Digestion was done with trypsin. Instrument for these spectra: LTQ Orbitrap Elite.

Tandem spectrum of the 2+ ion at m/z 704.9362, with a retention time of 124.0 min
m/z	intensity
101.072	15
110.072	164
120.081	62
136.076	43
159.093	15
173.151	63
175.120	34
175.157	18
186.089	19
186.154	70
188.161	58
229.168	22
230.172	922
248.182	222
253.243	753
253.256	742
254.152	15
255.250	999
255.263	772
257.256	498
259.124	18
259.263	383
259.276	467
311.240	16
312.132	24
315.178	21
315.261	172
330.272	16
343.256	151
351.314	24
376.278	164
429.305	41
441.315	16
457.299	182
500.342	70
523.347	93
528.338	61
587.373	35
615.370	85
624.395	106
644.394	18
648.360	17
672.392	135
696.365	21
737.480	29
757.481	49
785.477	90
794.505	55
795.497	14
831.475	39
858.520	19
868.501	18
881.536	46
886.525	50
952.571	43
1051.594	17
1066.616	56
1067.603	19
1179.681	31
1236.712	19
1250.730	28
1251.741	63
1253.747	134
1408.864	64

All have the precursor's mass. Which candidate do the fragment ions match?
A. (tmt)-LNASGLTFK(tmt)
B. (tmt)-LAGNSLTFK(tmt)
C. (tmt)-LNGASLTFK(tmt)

(tmt)-LNASGLTFK(tmt) (A). Matched b and y ions per candidate: 15 for A, 9 for B and 11 for C.

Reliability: 99%
Identified fragments:
m/z 376.28: y1
m/z 523.35: y2
m/z 624.40: y3
m/z 737.48: y4
m/z 794.51: y5
m/z 881.54: y6
m/z 952.57: y7
m/z 1066.62: y8
m/z 343.26: b1
m/z 457.30: b2
m/z 528.34: b3
m/z 615.37: b4
m/z 672.39: b5
m/z 785.48: b6
m/z 886.53: b7
m/z 315.26: a1
m/z 429.31: a2
m/z 500.34: a3
m/z 587.37: a4
m/z 644.39: a5
m/z 757.48: a6
m/z 1408.86: precursor
m/z 120.08: Imm-F
m/z 230.17: intact tag